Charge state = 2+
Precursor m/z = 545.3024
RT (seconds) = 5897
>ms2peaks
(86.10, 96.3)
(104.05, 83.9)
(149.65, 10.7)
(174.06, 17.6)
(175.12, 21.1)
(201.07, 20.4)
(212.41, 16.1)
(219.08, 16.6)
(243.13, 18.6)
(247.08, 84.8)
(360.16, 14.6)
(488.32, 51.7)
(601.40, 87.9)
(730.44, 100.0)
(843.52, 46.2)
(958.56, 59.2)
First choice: MDIELSLLR
Match probability: 99%
PTMs: none
Error: +0.2 ppm
Share of listed intensity explained: 91%
From protein: Transcription termination factor NusA (nusA, A0ACD4B228)
Position in protein: 1-9
Precursor neutral mass: 1088.590 Da
Marked peaks: 86.10 Imm-L/I | 104.05 Imm-M | 175.12 y1+ | 219.08 a2+ | 243.13 int. IE | 247.08 b2+ | 360.16 b3+ | 488.32 y4+ | 601.40 y5+ | 730.44 y6+ | 843.52 y7+ | 958.56 y8+

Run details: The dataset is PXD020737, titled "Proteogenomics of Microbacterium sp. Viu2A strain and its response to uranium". Origin (species): Microbacterium sp. For digestion, trypsin was used. These spectra were measured on Q Exactive HF.